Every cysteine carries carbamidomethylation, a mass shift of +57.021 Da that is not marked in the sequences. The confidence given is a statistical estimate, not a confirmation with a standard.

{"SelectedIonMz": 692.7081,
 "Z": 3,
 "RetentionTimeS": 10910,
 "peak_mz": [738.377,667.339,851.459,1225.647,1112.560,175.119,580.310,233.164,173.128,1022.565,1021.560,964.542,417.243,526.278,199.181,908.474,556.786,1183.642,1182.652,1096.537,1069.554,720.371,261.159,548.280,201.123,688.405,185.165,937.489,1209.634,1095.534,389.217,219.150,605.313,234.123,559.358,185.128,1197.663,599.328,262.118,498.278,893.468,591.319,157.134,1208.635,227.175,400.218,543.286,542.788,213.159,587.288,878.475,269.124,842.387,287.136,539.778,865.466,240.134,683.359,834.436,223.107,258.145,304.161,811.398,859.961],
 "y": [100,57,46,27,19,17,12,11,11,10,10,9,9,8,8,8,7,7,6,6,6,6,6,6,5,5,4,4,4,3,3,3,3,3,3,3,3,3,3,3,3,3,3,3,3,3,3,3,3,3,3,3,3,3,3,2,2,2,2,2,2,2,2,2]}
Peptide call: FIQHPK(carb)NFGLIASYLER, 95%
Modified residues: carbamylation on K6
Formula: C97H146N26O25
Theoretical neutral mass: 2075.0952 Da
Mass error: +3.5 ppm
Precursor neutral mass: 2075.102 Da
Marked peaks:
  175.119 y1 +R
  304.161 y2 +E
  417.243 y3 +L
  580.310 y4 +Y
  667.339 y5 +S
  738.377 y6 +A
  851.459 y7 +I
  964.542 y8 +L
  1021.560 y9 +G
  261.159 b2 +FI
  389.217 b3 +Q
  526.278 b4 +H
  908.474 b7 +PK(carb)N
  1112.560 b9 +FG
  556.786 b9^2
  1225.647 b10 +L
  287.136 y2-NH3
  400.218 y3-NH3
  720.371 y6-H2O
  834.436 y7-NH3
  605.313 b5-H2O
  1095.534 b9-NH3
  233.164 a2
  498.278 a4
  157.134 IA-CO internal
  185.128 IA internal
  199.181 LI-CO internal
  227.175 LI internal
  234.123 NF-CO internal
  262.118 NF internal
  587.288 PK(carb)NFG internal
  1022.565 y9 M+1

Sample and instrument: Sampled organism(s): Homo sapiens. Conditions of this sample: strain: LoVo. Digestion was done with trypsin. Fragmentation mode: HCD.